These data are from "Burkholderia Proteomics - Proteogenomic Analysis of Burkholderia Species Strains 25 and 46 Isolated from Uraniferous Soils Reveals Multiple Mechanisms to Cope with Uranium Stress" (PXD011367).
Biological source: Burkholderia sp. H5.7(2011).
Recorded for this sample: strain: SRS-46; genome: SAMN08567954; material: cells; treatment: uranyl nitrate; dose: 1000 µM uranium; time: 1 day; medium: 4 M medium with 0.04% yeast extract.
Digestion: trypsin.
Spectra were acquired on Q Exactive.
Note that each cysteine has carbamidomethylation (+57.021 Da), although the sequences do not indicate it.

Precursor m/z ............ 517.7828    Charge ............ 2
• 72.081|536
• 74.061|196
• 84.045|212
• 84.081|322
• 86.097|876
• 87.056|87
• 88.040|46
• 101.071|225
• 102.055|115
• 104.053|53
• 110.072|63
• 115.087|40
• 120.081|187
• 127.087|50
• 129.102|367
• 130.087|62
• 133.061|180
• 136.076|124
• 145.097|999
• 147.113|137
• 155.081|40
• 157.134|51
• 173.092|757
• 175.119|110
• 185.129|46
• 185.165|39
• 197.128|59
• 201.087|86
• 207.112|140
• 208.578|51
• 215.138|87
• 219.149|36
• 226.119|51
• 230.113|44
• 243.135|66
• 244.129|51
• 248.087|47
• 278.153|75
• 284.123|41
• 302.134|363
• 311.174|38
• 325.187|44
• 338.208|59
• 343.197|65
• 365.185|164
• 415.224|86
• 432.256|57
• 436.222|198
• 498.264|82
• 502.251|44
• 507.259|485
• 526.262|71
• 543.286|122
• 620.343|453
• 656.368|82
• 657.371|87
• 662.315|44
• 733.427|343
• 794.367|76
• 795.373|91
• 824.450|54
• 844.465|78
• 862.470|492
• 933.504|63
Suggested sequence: TAELIAASMK
Match probability: 0.99
Modifications: none
Molecular formula: C44H79N11O15S
Calculated mass: 1033.5478 Da
Matched intensity: 70%
Backbone bonds with an ion: 9 of 9
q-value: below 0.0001
Measured neutral mass: 1033.551 Da
Order not shown by the fragments: none
What each peak is: 147.11 [y1], 278.15 [y2], 365.19 [y3], 436.22 [y4], 507.26 [y5], 620.34 [y6], 733.43 [y7], 862.47 [y8], 933.50 [y9], 173.09 [b2], 302.13 [b3], 129.10 [y1-H2O], 130.09 [y1-NH3], 844.47 [y8-H2O], 155.08 [b2-H2O], 284.12 [b3-H2O], 74.06 [a1], 145.10 [a2], 157.13 [int IA-CO], 185.13 [int IA], 201.09 [int AE], 215.14 [int EL-CO], 230.11 [int AAS], 243.14 [int EL], 343.20 [int IAAS], 84.05 [imm. E-H2O], 84.08 [imm. K-NH3], 86.10 [imm. L/I], 102.06 [imm. E], 104.05 [imm. M]